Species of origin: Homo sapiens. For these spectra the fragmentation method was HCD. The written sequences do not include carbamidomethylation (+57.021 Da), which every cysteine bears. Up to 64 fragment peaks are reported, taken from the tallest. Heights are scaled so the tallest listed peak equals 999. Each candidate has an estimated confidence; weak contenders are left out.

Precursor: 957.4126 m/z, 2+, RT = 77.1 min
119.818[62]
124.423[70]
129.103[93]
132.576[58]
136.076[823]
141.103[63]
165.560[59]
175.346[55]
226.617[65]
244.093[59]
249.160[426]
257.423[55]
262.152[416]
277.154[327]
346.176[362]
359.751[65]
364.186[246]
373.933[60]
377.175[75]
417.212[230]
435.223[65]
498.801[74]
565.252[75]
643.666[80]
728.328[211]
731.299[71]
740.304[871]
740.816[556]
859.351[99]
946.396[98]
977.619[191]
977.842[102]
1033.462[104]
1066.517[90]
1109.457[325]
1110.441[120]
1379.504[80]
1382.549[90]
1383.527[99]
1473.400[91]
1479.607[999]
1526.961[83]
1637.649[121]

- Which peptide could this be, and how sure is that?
  YLSAPGSEYSMYSTDSR - 99%

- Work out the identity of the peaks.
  {"262.15": "y2 +SR", "377.18": "y3 +D", "565.25": "y5 +ST", "728.33": "y6 +Y", "859.35": "y7 +M", "946.40": "y8 +S", "1109.46": "y9 +Y", "1382.55": "y12 +GSE", "1479.61": "y13 +P", "740.30": "y13++", "1637.65": "y15 +SA", "277.15": "b2 +YL", "364.19": "b3 +S", "435.22": "b4 +A", "731.30": "y13-H2O++", "346.18": "b3-H2O", "417.21": "b4-H2O", "249.16": "a2", "136.08": "imm(Y)"}